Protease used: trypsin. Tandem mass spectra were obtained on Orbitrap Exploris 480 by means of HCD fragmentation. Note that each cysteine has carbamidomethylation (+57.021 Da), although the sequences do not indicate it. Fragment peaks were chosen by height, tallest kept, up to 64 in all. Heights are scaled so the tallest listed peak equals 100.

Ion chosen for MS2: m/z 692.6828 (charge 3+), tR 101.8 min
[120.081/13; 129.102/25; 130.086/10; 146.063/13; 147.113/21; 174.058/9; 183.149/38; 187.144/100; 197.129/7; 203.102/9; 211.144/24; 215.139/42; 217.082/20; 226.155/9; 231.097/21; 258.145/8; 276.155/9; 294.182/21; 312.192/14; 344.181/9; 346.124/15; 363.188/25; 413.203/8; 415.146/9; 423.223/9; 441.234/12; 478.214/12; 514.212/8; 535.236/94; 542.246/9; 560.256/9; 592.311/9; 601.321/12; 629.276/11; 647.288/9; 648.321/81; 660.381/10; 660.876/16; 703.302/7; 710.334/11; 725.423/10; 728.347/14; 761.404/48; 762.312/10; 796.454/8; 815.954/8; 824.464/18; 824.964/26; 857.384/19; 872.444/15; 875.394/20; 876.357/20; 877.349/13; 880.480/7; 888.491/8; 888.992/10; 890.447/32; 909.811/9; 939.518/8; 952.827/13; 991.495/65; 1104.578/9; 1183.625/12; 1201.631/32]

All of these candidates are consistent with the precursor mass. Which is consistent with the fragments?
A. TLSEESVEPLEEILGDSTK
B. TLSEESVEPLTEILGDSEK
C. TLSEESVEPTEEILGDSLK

It's B: TLSEESVEPLTEILGDSEK. b and y ions matched: 9 for A, 16 for B and 8 for C.

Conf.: 0.90
Labelled peaks: 129.102 (y1-H2O); 130.086 (y1-NH3); 147.113 (y1); 183.149 (internal PL-CO); 187.144 (a2); 197.129 (b2-H2O); 211.144 (internal PL); 215.139 (b2); 217.082 (internal SE); 231.097 (y4-NH3^2); 258.145 (y2-H2O); 276.155 (y2); 294.182 (internal PLT-H2O); 312.192 (internal PLT); 344.181 (internal LTE); 346.124 (internal SEE); 363.188 (y3); 413.203 (b4-H2O); 441.234 (internal EPLT); 478.214 (y4); 535.236 (y5); 542.246 (b5-H2O); 560.256 (b5); 592.311 (y11-H2O^2); 601.321 (y11^2); 629.276 (b6-H2O); 647.288 (b6); 648.321 (y6); 728.347 (b7-H2O); 761.404 (y7); 857.384 (b8-H2O); 872.444 (y8-H2O); 875.394 (b8); 890.447 (y8); 991.495 (y9); 1104.578 (y10); 1183.625 (y11-H2O); 1201.631 (y11)